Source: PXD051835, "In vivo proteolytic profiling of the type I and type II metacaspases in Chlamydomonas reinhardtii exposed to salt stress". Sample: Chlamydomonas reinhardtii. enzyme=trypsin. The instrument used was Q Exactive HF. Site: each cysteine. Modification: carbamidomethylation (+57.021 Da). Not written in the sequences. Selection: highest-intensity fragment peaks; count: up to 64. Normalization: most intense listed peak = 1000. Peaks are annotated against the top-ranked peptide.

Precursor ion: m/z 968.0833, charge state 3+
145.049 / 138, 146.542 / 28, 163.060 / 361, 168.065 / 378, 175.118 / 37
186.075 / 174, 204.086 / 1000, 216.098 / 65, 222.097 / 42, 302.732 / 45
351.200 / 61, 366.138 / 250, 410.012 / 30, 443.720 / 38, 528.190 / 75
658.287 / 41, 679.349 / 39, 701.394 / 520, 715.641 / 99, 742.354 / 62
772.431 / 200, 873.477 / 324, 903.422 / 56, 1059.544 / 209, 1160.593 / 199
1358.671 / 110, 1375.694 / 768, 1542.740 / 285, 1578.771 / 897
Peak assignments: y1 +R (175.12), y7 (701.39), y7++ (351.20), y8 +A (772.43), y9 +T (873.48), y11 +TW (1160.59), b2 +NT (216.10), b6-NH3 (658.29), oxonium HexNAc-2H2O (168.07), oxonium HexNAc-H2O (186.08), oxonium HexNAc (204.09), oxonium HexHexNAc (366.14), oxonium Hex2HexNAc (528.19), Y0 (1375.69), Y1 (1578.77)
Likeliest peptide: NTTWTAPAGTTVR with an N-glycan of about 1525 Da, composition not settled, taking the precursor as the M+2 isotope peak
Confidence in the match: fairly confident
Observed mass: 2901.228 Da